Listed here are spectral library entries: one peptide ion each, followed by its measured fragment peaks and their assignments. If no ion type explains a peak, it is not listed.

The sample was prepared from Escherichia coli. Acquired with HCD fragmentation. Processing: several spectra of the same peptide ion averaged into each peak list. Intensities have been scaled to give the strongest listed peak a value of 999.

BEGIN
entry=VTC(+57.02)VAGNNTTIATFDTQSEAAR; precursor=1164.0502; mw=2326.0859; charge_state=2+
> (171.113, 55) internal VA
> (173.128, 77) a2
> (175.119, 394) y1
> (183.113, 103) b2-H2O
> (201.124, 150) b2
> (229.093, 39) internal NN
> (229.131, 46) y2-NH3
> (230.113, 74) internal TQ
> (232.111, 368) internal C(+57.02)V-CO
> (246.156, 101) y2
> (260.106, 227) internal C(+57.02)V
> (262.085, 226) internal TC(+57.02)
> (288.119, 47) internal SEA
> (300.167, 51) y3-NH3
> (317.192, 284) y3
> (331.143, 147) internal C(+57.02)VA
> (343.143, 622) b3-H2O
> (361.154, 408) b3
> (387.165, 51) internal GNNT
> (446.236, 89) y4
> (460.221, 77) b4
> (531.258, 60) b5
> (533.268, 202) y5
> (661.325, 119) y6
> (685.296, 44) b7-NH3
> (702.324, 49) b7
> (762.373, 934) y7
> (799.343, 51) b8-NH3
> (877.402, 304) y8
> (1024.468, 286) y9
> (1125.518, 512) y10
> (1178.541, 86) y11-H2O
> (1196.553, 999) y11
> (1309.635, 377) y12
> (1410.683, 400) y13
> (1511.732, 255) y14
> (1608.752, 73) y15-NH3
> (1625.782, 194) y15
> (1739.819, 133) y16
> (1779.810, 106) y17-NH3
> (1796.841, 381) y17
> (1850.850, 98) y18-NH3
> (1867.872, 287) y18
END
Confidence: 99%

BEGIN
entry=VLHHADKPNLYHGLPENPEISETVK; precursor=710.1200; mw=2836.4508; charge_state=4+
> (110.071, 999) Imm-H
> (129.102, 330) y1-H2O
> (130.086, 185) y1-NH3
> (136.076, 237) Imm-Y
> (147.113, 368) y1
> (185.165, 157) a2
> (195.088, 95) internal HG
> (199.108, 504) internal PE-CO
> (209.104, 83) internal HA
> (213.160, 59) b2
> (217.082, 84) internal SE
> (227.102, 867) internal PE
> (244.129, 57) internal DK
> (246.181, 133) y2
> (251.150, 75) internal LH
> (275.125, 175) internal HH
> (300.118, 105) internal SET-H2O
> (301.127, 73) internal YH
> (308.171, 85) internal HGL
> (318.129, 93) internal SET
> (332.207, 96) b3-H2O
> (347.229, 172) y3
> (350.218, 699) b3
> (442.739, 90) y8-H2O++
> (451.745, 599) y8++
> (459.283, 127) a4
> (475.917, 129) b12+++
> (487.279, 165) b4
> (494.924, 234) b13+++
> (556.259, 66) internal PEISE
> (558.318, 121) b5
> (563.304, 534) y5
> (621.813, 169) y11++
> (657.310, 76) internal PEISET
> (673.342, 185) b6
> (676.388, 690) y6
> (678.357, 118) y12++
> (713.372, 130) b12++
> (741.883, 423) b13++
> (787.420, 160) y7-H2O
> (798.425, 682) b14++
> (801.437, 89) b7
> (805.429, 369) y7
> (884.465, 83) y8-H2O
> (902.482, 838) y8
> (911.473, 144) b16++
> (968.497, 291) b17++
> (1016.525, 200) y9
> (1242.622, 136) y11
> (1288.679, 83) b11
END
Confidence: 99%